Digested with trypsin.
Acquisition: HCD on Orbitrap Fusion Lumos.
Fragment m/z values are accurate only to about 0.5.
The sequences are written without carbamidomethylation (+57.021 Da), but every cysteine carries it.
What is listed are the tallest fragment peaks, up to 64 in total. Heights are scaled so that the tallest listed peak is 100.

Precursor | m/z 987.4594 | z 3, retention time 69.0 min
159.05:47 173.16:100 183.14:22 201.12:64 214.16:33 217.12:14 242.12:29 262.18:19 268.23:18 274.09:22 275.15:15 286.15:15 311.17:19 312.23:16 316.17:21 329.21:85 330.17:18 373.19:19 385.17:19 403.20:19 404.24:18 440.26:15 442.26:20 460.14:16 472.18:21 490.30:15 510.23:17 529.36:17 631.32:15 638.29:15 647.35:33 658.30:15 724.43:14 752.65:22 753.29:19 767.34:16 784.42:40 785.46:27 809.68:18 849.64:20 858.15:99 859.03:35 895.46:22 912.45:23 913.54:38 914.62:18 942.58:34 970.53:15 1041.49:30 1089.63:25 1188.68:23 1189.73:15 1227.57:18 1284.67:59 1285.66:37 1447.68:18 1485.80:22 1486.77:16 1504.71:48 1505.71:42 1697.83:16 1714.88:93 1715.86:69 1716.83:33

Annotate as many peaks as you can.
y3: 404.24
y5: 647.35
y6: 784.42
y7: 912.45
y8: 1041.49
y9: 1227.57
y10: 1284.67
y11: 1447.68
y11^2: 724.43
y12: 1504.71
y12^2: 753.29
y13^2: 809.68
y14: 1714.88
y14^2: 858.15
b2: 201.12
b3: 329.21
b4: 442.26
b5: 529.36
b6: 658.30
b7^2: 373.19
y6-NH3: 767.34
y7-NH3: 895.46
y14-NH3: 1697.83
b2-H2O: 183.14
b3-H2O: 311.17
a2: 173.16
b8-H2O or y15-H2O^2: 913.54
Imm-W: 159.05
y10 iso1: 1285.66
y12 iso1: 1505.71
y14 iso1: 1715.86

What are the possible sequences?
{"SLQLSESWWEPLGYGWEQHNEEQK": "99%"}

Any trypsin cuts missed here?
Count: 0.

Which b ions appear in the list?
b2, b3, b4, b5, b6 and b7.